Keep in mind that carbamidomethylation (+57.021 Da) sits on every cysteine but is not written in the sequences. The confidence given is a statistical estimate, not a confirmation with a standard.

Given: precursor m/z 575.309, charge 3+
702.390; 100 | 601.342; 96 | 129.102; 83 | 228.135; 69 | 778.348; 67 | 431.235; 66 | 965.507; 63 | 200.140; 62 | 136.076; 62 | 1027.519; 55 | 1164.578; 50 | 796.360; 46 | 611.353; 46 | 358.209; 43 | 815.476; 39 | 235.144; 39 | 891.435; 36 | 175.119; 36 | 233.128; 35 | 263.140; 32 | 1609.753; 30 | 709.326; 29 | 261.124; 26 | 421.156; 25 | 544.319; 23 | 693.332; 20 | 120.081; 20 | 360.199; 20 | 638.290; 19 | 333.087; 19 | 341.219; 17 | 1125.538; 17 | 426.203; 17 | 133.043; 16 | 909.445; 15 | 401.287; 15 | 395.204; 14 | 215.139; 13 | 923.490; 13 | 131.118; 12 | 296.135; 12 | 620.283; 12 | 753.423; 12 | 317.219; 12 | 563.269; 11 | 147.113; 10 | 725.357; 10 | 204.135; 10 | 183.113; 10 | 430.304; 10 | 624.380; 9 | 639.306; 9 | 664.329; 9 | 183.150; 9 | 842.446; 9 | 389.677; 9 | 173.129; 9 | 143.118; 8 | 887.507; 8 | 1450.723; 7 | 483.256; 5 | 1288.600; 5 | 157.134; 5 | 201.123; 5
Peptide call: ASHVDGAASILTGIAANR
ID confidence: 0.99
Close rivals: none in contention
Elemental formula: C72H122N24O25
Explained intensity: 37%
Cleavages seen: 12 of 17
Specificity: one end was not made by the enzyme
Residues the ladder does not order: A1-H3, D5-A7, A16-N17
Assigned peaks: 702.390 (y7), 601.342 (y6), 778.348 (b9-H2O), 431.235 (y4), 796.360 (b9), 815.476 (y8), 891.435 (b10-H2O), 175.119 (y1), 709.326 (b8), 544.319 (y5), 360.199 (y3), 638.290 (b7), 909.445 (b10), 395.204 (b4), 296.135 (b3), 620.283 (b7-H2O), 389.677 (b9-H2O(2+))

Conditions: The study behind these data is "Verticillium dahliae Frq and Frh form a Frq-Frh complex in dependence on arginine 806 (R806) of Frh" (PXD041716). Taxonomy: Verticillium dahliae JR2. Recorded for this sample: strain: JR2; material: mycelium; medium: simulated xylem medium; time: 2 days; extract: GFP pull-down eluate. Enzyme used for proteolysis: trypsin. The instrument used was Q Exactive HF. Where isotope peaks gave a fragment's charge, it was converted to its singly charged m/z.